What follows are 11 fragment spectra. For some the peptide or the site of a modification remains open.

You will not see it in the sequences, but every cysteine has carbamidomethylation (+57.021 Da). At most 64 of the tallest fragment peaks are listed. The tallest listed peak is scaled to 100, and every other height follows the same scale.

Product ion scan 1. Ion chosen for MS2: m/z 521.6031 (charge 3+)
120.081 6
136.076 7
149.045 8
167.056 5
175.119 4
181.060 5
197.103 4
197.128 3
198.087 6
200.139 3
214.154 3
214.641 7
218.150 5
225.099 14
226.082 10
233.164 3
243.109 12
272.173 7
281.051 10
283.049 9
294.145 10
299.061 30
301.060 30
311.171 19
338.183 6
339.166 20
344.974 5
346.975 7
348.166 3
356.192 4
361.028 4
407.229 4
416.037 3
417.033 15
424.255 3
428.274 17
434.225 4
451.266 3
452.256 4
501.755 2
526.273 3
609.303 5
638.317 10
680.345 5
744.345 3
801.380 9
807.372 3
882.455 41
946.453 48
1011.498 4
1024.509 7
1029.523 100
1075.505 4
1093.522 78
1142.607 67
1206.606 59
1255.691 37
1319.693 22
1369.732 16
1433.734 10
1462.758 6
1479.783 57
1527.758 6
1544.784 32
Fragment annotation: 1029.52 y9-CH4SO, 1093.52 y9, 1142.61 y10-CH4SO, 1206.61 y10, 946.45 y8, 882.46 y8-CH4SO, 1255.69 y11-CH4SO, 1319.69 y11, 339.17 b3-NH3, 428.27 y3, 1369.73 y12-CH4SO, 225.10 b2-H2O, 243.11 b2, 226.08 b2-NH3, 1433.73 y12, 272.17 y2, 214.64 y3^2+, 338.18 b3-H2O, 120.08 imm. F, 356.19 b3, 175.12 y1, 1075.51 y9-H2O, 452.26 b4-NH3, 526.27 y4-NH3, 451.27 b4-H2O, 744.35 y6-NH3
Best hit: QNILFGQAM[Oxidation]DRPR selected as M+1
How sure: 99%
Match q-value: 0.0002
Species: Trichoplusia ni

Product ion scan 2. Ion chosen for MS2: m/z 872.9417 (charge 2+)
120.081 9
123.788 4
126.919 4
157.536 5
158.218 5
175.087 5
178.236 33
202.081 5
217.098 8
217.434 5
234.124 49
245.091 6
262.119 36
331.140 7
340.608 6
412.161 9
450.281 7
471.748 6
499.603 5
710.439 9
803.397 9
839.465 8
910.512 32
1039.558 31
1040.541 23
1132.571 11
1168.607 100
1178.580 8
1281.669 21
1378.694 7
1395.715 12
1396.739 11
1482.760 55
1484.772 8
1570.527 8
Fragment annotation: 1168.61 y9, 1482.76 y12, 234.12 a2, 262.12 b2, 910.51 y7, 1039.56 y8, 1281.67 y10, 1395.72 y11, 710.44 y5, 120.08 imm. F, 839.47 y6, 450.28 y3, 1378.69 y11-NH3, 331.14 b3-H2O, 245.09 b2-NH3, 202.08 internal SN
Best hit: NFSNIEEAEFLFRK selected as M+1
How sure: 99%
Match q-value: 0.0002
Species: Trichoplusia ni

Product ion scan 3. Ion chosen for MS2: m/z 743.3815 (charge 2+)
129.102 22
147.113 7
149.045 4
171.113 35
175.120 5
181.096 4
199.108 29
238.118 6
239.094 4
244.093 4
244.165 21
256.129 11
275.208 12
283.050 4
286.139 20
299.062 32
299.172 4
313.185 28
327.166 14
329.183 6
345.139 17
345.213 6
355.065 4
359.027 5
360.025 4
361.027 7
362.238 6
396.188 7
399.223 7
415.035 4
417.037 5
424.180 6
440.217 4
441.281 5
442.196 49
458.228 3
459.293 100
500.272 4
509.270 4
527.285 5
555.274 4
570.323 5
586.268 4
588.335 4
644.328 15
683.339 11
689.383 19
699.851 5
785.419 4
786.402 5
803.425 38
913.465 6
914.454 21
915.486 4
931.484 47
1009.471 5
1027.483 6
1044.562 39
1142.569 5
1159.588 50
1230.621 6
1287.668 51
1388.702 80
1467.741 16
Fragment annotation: 459.29 y4, 1388.70 y13, 1287.67 y12, 1159.59 y10, 442.20 b5, 931.48 y8, 1044.56 y9, 803.43 y7, 171.11 a2, 199.11 b2, 313.19 internal PSK, 129.10 y1-H2O, 914.45 y8-NH3, 689.38 y6, 345.14 internal NTE, 644.33 y12^2+, 327.17 b4, 275.21 y2, 256.13 b3, 683.34 b7, 147.11 y1, 1027.48 b10, 424.18 b5-H2O, 1230.62 y11, 345.21 y3-NH3, 238.12 b3-H2O, 913.47 y8-H2O, 362.24 y3, 1009.47 b10-H2O, 1142.57 y10-NH3, 527.29 a6, 570.32 y5-H2O, 441.28 y4-H2O, 786.40 y7-NH3, 299.17 a4, 588.34 y5, 181.10 b2-H2O, 244.09 internal GAD, 555.27 b6, 785.42 y7-H2O
Best hit: PTGADIQNTEPSKK
How sure: 99%
Precursor error: +0.9 ppm
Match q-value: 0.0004
Species: Trichoplusia ni

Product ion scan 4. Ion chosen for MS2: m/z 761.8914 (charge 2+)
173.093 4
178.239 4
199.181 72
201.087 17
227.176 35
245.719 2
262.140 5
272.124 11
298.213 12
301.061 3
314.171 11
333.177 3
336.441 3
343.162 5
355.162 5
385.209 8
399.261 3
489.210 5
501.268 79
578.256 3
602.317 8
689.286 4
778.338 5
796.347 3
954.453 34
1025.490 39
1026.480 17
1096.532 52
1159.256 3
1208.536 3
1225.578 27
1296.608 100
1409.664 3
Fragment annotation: 1296.61 y14, 501.27 y5, 199.18 a2, 1096.53 y12, 1025.49 y11, 227.18 b2, 954.45 y10, 1225.58 y13, 201.09 internal AE, 298.21 b3, 272.12 internal AEA, 314.17 internal IAE, 385.21 internal IAEA, 602.32 y6, 355.16 internal PAAD, 262.14 y2, 343.16 internal AEAA, 173.09 internal AE-CO, 333.18 y3, 1208.54 y13-NH3
Best hit: IIAEAAN[Ammonia-loss]GPTTPAADK
How sure: 70%
Other candidates: anything else 30%

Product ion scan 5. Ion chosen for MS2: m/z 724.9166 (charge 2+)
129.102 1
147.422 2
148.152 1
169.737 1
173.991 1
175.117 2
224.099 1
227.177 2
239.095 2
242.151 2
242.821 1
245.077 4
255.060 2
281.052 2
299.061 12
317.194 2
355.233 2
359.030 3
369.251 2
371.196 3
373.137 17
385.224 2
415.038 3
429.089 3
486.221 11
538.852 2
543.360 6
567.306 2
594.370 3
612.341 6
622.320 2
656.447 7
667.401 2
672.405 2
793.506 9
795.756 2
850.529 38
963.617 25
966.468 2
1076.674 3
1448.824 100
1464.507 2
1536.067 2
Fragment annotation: 1448.82 parent, 850.53 y8, 963.62 y9, 373.14 b3, 486.22 b4, 793.51 y7, 656.45 y6, 543.36 y5, 245.08 b2, 594.37 y11-NH3^2+, 371.20 internal EQL, 317.19 y3, 667.40 y12^2+, 355.23 internal QLL, 369.25 internal LIAA, 538.85 y10^2+, 175.12 y1, 242.15 internal QL, 227.18 internal LL
Best hit: DEQLLGHLLIAAR
How sure: 99%
Precursor error: +2.7 ppm
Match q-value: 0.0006

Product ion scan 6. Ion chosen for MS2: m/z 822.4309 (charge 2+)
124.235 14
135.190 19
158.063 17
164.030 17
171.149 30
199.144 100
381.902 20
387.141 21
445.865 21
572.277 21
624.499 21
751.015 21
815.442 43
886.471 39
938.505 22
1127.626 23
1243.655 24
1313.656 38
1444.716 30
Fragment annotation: 199.14 b2, 815.44 y6, 886.47 y7, 1313.66 y11, 1444.72 y12, 171.15 a2, 1127.63 y9
Best hit: VVMADQLAGHWFLR selected as M+1
How sure: 90%
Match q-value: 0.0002
Species: Trichoplusia ni

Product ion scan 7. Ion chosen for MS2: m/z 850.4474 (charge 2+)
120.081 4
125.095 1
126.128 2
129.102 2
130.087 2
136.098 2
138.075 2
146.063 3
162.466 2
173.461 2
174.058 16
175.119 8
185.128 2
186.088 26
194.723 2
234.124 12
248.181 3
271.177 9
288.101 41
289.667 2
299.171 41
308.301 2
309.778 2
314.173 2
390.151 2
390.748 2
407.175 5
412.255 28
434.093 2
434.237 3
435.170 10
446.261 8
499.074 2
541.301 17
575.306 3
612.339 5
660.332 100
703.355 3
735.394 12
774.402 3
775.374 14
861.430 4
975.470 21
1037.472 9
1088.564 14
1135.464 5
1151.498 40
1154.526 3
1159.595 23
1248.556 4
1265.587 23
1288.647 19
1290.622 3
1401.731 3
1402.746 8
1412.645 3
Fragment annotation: 299.17 b3, 412.26 b4, 186.09 b2, 1159.60 y11, 975.47 y9, 1288.65 y12, 541.30 b5, 1088.56 y10, 271.18 a3, 446.26 y4, 612.34 b6, 861.43 y8, 1401.73 y13, 774.40 y7, 575.31 y5, 703.36 y6, 314.17 internal LEA, 129.10 y1-H2O, 130.09 y1-NH3
Best hit: [Carbamyl]-AALLEAINSAQEGIEK
How sure: 90%
Precursor error: +0.8 ppm
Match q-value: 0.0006

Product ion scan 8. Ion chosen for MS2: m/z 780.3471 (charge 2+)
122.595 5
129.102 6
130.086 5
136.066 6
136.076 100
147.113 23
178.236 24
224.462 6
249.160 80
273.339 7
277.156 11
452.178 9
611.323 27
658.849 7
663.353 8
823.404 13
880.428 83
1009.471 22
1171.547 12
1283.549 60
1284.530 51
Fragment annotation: 136.08 imm. Y, 880.43 y8, 249.16 a2, 1283.55 y12, 611.32 y5, 147.11 y1, 1009.47 y9, 823.40 y7, 277.16 b2, 129.10 y1-H2O, 130.09 y1-NH3
Best hit: LYGGCEGPN[Deamidated]AMYVK
How sure: 90%
Precursor error: +0.0 ppm
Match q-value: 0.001

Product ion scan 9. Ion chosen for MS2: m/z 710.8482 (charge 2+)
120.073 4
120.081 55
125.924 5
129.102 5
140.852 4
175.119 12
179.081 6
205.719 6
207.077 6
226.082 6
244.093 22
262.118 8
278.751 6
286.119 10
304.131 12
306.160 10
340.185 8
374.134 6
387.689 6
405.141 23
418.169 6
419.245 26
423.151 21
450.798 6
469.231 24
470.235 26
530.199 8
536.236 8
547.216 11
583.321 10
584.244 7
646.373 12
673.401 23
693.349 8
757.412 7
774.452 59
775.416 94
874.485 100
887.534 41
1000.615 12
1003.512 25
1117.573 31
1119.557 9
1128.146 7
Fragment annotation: 874.49 y7, 775.42 y6, 120.08 imm. F, 1117.57 y9, 419.25 y3, 244.09 internal NE, 646.37 y5, 175.12 y1, 304.13 b2, 547.22 b4, 306.16 y2, 286.12 b2-H2O, 262.12 internal FN, 757.41 y6-H2O, 226.08 internal NE-H2O, 418.17 b3
Best hit: [Formyl]-QFNEVENIIMR
How sure: 85%
Other candidates: anything else 15%
Precursor error: +0.1 ppm
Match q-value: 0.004
Species: Trichoplusia ni

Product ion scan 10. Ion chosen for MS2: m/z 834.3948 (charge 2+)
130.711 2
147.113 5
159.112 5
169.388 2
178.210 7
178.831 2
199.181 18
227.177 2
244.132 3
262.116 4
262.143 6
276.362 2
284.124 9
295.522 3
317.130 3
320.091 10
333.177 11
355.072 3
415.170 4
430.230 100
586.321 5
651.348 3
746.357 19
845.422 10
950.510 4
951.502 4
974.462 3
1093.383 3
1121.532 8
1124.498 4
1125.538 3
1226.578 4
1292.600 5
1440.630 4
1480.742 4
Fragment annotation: 430.23 y4, 746.36 y7, 199.18 a2, 333.18 y3, 320.09 internal DGM[Oxidation], 845.42 y8, 284.12 internal PAD, 1121.53 y10, 262.14 y2, 147.11 y1, 586.32 y6, 1440.63 y13, 974.46 y9, 244.13 y2-H2O, 317.13 internal VCG, 227.18 b2
Best hit: LLDGM[Oxidation]FEVCGVPADK selected as M+1
How sure: 99%
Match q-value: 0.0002

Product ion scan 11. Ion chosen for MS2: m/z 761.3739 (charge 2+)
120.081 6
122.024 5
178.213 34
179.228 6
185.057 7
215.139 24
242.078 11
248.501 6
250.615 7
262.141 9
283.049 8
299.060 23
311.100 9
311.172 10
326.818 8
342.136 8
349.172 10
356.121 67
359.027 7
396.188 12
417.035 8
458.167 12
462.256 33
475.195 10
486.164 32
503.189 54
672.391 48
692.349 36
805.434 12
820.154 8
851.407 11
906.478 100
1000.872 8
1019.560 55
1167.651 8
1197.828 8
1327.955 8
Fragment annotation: 906.48 y8, 356.12 b4, 1019.56 y9, 503.19 b5, 692.35 y6, 462.26 y4, 486.16 b5-NH3, 215.14 internal LT, 805.43 y7, 242.08 b3, 475.20 a5, 262.14 y2, 185.06 b2, 120.08 imm. F
Best hit: SD[Dehydrated]GNFLTLTESIDK
How sure: 55%
Other candidates: S[Dehydrated]DGNFLTLTESIDK 35%
The doubt is over which residue is modified.

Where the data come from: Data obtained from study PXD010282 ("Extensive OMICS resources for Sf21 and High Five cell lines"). Species in the dataset: Spodoptera frugiperda and Trichoplusia ni. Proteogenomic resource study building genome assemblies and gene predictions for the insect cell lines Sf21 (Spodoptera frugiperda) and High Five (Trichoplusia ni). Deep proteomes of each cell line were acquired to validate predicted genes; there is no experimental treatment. Proteolysis: trypsin. Fragments with a clear isotope pattern were recalculated as singly charged ions.